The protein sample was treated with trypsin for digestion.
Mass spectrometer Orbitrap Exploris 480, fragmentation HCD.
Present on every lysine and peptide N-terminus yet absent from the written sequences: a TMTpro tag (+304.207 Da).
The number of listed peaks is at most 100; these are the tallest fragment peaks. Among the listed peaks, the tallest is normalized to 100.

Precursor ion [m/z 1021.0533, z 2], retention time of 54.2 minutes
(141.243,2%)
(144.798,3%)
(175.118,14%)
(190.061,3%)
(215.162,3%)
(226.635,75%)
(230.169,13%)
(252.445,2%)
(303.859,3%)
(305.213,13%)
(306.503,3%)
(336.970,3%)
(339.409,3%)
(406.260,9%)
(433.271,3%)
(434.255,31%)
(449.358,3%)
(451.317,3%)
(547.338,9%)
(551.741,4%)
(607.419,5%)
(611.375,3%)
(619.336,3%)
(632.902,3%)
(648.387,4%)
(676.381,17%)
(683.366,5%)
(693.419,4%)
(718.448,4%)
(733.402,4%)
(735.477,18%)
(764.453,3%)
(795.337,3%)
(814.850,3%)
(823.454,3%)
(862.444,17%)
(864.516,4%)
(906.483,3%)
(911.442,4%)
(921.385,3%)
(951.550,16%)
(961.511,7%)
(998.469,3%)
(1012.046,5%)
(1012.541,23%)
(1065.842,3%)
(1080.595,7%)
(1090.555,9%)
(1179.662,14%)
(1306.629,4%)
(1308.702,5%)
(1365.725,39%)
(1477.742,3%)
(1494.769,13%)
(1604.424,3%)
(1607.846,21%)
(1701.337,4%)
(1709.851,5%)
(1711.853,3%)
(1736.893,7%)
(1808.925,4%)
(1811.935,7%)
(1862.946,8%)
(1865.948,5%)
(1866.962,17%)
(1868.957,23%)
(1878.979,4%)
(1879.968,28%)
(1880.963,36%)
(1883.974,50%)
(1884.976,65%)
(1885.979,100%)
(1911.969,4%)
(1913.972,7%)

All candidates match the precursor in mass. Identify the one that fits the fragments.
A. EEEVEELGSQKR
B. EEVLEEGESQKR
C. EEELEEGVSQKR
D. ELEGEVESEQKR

Answer D: ELEGEVESEQKR.

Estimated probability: 99%
Peak identities: y1 (175.118) | y2 (607.419) | y3 (735.477) | y4 (864.516) | y5 (951.550) | y6 (1080.595) | y7 (1179.662) | y8 (1308.702) | y9 (1365.725) | y9 2+ (683.366) | y10 (1494.769) | y11 (1607.846) | b1 (434.255) | b2 (547.338) | b3 (676.381) | b4 (733.402) | b5 (862.444) | b6 (961.511) | b7 (1090.555) | b9 (1306.629) | y3-NH3 (718.448) | y10-NH3 (1477.742) | a1 (406.260) | a3 (648.387) | prec-H2O 2+ (1012.046) | prec-NH3 2+ (1012.541) | tag ion (305.213)